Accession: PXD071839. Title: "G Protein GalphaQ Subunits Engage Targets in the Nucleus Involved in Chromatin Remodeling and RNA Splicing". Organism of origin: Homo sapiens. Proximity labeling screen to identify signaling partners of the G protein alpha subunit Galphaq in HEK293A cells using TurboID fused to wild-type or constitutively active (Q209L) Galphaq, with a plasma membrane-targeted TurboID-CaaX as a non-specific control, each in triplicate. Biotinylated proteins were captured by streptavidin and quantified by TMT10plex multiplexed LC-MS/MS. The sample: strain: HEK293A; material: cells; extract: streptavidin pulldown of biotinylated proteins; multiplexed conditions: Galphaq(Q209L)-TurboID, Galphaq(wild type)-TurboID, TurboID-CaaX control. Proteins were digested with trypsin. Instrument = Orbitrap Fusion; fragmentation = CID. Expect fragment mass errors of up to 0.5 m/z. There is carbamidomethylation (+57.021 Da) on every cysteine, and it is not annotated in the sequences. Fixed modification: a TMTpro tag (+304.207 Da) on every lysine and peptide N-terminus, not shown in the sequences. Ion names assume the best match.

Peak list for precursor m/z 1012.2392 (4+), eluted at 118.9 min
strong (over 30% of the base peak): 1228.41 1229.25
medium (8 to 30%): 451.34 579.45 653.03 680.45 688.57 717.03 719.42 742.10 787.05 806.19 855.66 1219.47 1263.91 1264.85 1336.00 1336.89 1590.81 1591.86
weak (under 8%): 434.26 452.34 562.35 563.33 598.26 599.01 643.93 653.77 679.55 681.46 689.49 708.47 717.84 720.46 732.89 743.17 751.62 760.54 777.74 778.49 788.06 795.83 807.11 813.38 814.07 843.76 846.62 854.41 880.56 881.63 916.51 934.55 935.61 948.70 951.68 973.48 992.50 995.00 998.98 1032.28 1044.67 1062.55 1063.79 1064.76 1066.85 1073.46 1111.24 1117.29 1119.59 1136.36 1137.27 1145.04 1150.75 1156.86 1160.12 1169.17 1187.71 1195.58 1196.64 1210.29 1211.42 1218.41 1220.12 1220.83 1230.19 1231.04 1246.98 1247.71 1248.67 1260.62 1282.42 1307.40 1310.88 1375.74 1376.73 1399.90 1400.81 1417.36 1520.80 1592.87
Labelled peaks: y_1 = 451.34; y_2 = 579.45; y_3 = 680.45; y_5 = 880.56; y_11++ = 742.10; y_12++ = 806.19; y_13++ = 855.66; y_21++ = 1228.41; y_22++ = 1263.91; y_24++ = 1336.00; b_1 = 434.26; b_2 = 563.33; b_4 = 719.42; b_6 = 934.55; b_7 = 1062.55; b_8 = 1119.59; b_9 = 1247.71; b_10++ = 653.03; b_11 = 1375.74; b_11++ = 688.57; b_12++ = 717.03; b_14 = 1590.81; y_2-NH3 = 562.35; y_1 isotope = 452.34; y_3 isotope = 681.46; b_4 isotope = 720.46; y_5 isotope = 881.63; b_6 isotope = 935.61; b_9 isotope = 1248.67; b_11 isotope = 1376.73; b_14 isotope = 1591.86
Interpretation: EEGVSQQGQGAGSAPSGSGSSWVQGDDPSMSLTQK isolated at M+1
Probability: 0.40
Runners-up: EEGVSQQGQGAGSAPSGSGSSWVQ(deam)GDDPSMSLTQK (0.30)
The 1 Da shift has two readings: isotope or deamidation.
Neutral mass: 4044.928 Da (M+1 peak)